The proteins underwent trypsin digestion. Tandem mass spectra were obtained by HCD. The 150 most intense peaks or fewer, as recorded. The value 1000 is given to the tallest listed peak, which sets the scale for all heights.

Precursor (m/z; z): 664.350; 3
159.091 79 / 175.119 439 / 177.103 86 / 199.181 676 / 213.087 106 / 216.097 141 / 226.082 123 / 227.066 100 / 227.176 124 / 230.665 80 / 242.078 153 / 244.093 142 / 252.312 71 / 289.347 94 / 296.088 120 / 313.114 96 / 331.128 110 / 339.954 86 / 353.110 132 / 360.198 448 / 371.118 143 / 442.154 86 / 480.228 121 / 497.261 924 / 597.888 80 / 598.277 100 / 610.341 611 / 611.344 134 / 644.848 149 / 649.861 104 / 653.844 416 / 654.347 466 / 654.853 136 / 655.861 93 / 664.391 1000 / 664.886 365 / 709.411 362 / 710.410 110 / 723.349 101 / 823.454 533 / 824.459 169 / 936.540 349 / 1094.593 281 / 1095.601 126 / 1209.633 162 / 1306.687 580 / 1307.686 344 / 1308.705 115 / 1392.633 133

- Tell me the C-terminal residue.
  R (arginine).

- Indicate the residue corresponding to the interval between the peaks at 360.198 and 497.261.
  The observed gap, 137.063, agrees with the residue mass of histidine (H), 137.059.

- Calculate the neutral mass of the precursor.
  From (m/z − 1.00728) × 3 we get 1990.028 Da.

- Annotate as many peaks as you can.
  175.119 = y1; 360.198 = y3; 497.261 = y4; 610.341 = y5; 709.411 = y6; 823.454 = y7; 936.540 = y8; 1209.633 = y11; 1306.687 = y12; 653.844 = y12++; 227.176 = b2; 480.228 = y4-NH3; 644.848 = y12-H2O++; 199.181 = a2; 213.087 = internal PD; 216.097 = internal SGA; 244.093 = internal QD; 313.114 = internal QDS-H2O; 331.128 = internal QDS; 611.344 = y5 isotope; 654.347 = y12++ isotope; 654.853 = y12++ 2nd isotope; 710.410 = y6 isotope; 824.459 = y7 isotope; 1307.686 = y12 isotope

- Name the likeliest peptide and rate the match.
  LLQDSGAPDGTLNVIHGQR
Confidence: 99%
Close rivals: n/a

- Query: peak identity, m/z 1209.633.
  m/z 1209.633 represents y11, namely the last 11 residues (DGTLNVIHGQR), charge 1+.

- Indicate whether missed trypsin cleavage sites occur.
  Missed sites: 0.